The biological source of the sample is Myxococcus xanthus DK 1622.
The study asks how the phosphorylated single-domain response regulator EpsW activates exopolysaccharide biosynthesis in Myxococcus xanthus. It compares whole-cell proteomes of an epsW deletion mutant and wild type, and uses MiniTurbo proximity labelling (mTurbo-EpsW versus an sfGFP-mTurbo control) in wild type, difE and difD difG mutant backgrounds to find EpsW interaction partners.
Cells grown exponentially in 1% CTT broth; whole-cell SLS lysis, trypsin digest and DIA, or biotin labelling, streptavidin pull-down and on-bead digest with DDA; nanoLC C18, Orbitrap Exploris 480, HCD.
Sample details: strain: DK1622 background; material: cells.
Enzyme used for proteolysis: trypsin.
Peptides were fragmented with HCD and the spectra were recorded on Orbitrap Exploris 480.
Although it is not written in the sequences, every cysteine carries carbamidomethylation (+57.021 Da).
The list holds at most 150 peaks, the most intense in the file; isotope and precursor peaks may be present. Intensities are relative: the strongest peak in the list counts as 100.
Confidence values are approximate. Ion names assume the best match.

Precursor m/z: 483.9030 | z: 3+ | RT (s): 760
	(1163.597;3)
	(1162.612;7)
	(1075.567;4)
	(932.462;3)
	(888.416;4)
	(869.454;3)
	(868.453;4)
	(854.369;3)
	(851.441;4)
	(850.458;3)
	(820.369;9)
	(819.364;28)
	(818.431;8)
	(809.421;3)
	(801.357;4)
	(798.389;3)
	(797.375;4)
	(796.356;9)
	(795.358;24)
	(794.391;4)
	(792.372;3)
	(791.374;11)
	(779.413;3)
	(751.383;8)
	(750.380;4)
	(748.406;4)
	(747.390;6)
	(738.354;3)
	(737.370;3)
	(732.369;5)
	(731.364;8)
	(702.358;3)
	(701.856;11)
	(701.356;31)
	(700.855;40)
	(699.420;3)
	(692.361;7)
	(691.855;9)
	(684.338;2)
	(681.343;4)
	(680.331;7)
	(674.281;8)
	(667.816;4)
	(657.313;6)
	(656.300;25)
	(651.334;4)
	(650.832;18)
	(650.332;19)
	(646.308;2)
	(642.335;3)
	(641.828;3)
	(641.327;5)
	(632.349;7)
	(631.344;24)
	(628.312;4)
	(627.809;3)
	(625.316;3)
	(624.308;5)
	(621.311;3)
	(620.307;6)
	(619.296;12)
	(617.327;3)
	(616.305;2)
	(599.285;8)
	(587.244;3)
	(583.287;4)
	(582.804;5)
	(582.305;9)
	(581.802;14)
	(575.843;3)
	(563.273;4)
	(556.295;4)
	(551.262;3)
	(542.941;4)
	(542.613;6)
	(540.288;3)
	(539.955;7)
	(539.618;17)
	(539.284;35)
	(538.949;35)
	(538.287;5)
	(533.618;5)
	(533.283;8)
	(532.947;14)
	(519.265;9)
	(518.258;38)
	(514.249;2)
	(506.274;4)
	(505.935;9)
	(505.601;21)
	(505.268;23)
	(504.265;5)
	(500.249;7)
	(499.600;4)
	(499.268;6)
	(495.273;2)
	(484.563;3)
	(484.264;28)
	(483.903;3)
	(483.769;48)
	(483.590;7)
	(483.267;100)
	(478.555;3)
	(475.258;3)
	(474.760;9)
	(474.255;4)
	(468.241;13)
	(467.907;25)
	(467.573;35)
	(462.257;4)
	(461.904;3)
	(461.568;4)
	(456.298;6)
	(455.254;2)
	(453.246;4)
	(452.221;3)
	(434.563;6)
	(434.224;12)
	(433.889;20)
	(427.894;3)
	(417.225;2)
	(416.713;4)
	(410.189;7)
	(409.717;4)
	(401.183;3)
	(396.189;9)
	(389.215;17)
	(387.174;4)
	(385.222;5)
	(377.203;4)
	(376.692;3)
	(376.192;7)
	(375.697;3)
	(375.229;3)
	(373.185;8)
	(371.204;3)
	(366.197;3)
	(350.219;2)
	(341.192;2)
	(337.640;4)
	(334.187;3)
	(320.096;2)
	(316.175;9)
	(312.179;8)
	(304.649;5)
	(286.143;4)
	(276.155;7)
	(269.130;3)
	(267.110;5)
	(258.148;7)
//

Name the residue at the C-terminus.
Lysine, written K.

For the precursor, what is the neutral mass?
Result 1448.687 Da; calc: (m/z − 1.00728) × 3.

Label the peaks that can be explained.
518.26: y5, 819.36: b7, 656.30: b6, 631.34: y6, 389.22: y4, 791.37: a7, 820.37: b7 M+1, 316.18: y6^2, 519.27: y5 M+1, 599.29: b5, 373.19: b3, 410.19: b7^2, 500.25: y5-H2O, 632.35: y6 M+1, 851.44: y8, 628.31: a6, 801.36: b7-H2O, 794.39: y7, 932.46: b8, 371.20: y4-H2O, 452.22: b4-H2O, 792.37: a7 M+1, 401.18: b7-H2O^2, 483.90: prec^3

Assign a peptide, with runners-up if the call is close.
1. SREPEGYIEGNAK (0.99)

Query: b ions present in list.
b3, b5, b6, b7 and b8.

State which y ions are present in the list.
y4, y5, y6, y7 and y8.

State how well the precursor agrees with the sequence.
The calculated m/z is 483.9038, so the error is -1.7 ppm.

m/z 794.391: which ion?
Peak m/z 794.391 -> y7: the last 7 residues (YIEGNAK), charge 1+.